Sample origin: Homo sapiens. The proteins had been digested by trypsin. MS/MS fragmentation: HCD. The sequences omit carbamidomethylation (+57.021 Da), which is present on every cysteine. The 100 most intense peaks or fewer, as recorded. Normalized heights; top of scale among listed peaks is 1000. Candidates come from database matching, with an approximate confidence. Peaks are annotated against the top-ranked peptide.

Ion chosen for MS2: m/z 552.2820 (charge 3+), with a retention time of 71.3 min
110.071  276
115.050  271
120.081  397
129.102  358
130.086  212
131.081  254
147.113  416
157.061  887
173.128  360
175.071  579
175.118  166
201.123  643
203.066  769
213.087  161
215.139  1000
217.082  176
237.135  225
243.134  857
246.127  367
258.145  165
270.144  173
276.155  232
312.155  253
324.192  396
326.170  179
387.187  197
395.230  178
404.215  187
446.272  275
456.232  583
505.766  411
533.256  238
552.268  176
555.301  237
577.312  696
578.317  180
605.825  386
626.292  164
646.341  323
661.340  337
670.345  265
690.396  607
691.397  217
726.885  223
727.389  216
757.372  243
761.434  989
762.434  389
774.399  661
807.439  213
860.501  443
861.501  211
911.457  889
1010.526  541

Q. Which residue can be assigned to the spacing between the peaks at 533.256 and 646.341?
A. The match is leucine or isoleucine (L/I): gap 113.085, residue mass 113.084.

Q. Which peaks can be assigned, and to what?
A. 110.071 is imm. H, 129.102 is y1-H2O, 130.086 is y1-NH3, 147.113 is y1, 173.128 is int. TV-CO, 175.071 is a2, 201.123 is int. TV, 203.066 is b2, 215.139 is int. LE-CO, 237.135 is int. VH, 243.134 is int. LE, 258.145 is y2-H2O, 276.155 is y2, 387.187 is y3-NH3, 404.215 is y3, 456.232 is y7(2+), 505.766 is y8(2+), 533.256 is y4, 555.301 is y9(2+), 605.825 is y10(2+), 646.341 is y5, 661.340 is y11-H2O(2+), 670.345 is y11(2+), 726.885 is y12(2+), 727.389 is y12(2+)+i, 757.372 is y6-NH3, 774.399 is y6, 911.457 is y7, 1010.526 is y8

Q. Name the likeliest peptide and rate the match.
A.
1. SDLETVVHQLEQEK: 99%

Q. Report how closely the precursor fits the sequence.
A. From the calculated m/z, 552.2809, an error of +1.9 ppm follows.

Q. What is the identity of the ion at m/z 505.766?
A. The peak at m/z 505.766 is y8(2+): the last 8 residues (VHQLEQEK), charge 2+.